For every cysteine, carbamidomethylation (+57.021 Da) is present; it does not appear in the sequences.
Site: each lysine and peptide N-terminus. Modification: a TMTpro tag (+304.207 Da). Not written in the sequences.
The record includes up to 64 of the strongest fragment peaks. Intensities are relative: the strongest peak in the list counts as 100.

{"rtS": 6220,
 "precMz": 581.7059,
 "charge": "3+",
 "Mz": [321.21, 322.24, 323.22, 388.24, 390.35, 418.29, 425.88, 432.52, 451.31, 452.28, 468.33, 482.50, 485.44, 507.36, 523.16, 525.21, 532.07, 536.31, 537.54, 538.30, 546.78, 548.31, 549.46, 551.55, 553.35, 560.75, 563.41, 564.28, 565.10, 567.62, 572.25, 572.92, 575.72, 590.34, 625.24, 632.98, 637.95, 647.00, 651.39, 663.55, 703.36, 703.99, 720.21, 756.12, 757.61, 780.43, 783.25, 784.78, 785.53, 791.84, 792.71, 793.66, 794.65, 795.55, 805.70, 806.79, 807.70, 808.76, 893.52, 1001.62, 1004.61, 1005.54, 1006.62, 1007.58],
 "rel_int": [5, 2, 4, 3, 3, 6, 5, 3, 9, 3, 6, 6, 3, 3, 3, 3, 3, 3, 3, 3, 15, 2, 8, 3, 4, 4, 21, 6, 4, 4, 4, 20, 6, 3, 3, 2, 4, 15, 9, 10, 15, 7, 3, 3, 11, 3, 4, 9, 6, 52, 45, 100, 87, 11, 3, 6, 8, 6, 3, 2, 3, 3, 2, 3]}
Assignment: IKIESLLYR
Confidence in the match: 99%
Modified residues: only the fixed ones | Molecular formula: C69[13C]14H141N15[15N]4O20 | Share of listed intensity explained: 16% | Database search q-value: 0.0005 | Taxon: Homo sapiens
Peaks accounted for: a(1) (390.35) | b(1) (418.29) | y(3) (451.31) | y(3) isotope (452.28) | b(4)++ (546.78) | b(6)++ (647.00) | y(5) (651.39) | y(8)++ (663.55) | b(7)++ (703.36) | y(6) (780.43) | b(8)++ (784.78) | y(7) (893.52)

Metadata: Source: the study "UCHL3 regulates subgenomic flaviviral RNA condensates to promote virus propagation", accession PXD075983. The sample was obtained from Homo sapiens. Experimental condition: strain: HEK293; material: streptavidin pulldown of cell lysate; extract: biotinylated proteins (BASU proximity labelling, streptavidin enrichment); mixed conditions: ZIKV sfRNA-BoxB or control RNA motif, Zika virus or mock infection. The peptides result from digestion with trypsin. Tandem mass spectra were obtained on Q Exactive HF by means of CID fragmentation. MS2 resolution: low (0.5 m/z tolerance).